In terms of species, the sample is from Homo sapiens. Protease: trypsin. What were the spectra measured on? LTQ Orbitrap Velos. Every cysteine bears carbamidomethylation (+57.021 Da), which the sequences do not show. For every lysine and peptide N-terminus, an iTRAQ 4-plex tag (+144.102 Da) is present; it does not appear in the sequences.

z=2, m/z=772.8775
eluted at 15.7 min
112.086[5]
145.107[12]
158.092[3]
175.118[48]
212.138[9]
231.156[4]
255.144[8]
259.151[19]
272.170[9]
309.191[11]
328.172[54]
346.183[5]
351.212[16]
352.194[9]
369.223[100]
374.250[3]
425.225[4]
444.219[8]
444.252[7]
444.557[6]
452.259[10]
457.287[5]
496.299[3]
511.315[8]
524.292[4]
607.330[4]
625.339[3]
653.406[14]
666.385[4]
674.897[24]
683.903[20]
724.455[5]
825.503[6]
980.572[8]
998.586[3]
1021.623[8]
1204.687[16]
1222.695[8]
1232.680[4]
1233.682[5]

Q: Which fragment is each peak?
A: {"y1 +R": 175.118, "y2 +P": 272.170, "y3 +P": 369.223, "b1 +N": 259.151, "y1-17": 158.092, "y2-17": 255.144, "y3-18": 351.212, "y3-17": 352.194, "y4-98": 452.259, "y5-98": 724.455, "y6-98": 825.503, "y8-98": 1021.623, "y8-98^2+": 511.315, "b2-98": 328.172, "b3-98": 425.225, "b4-98": 524.292, "b5-98": 625.339, "a1": 231.156, "internal TK": 374.250, "Imm-R-17": 112.086, "intact tag": 145.107}

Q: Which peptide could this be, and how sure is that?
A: NS(+79.97)PVTKT(+79.97)PPR
Confidence in the match: 0.99

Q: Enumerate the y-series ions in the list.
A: y1, y2 and y3.

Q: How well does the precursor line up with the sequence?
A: The error is 0.0 ppm, given a calculated m/z of 772.8775.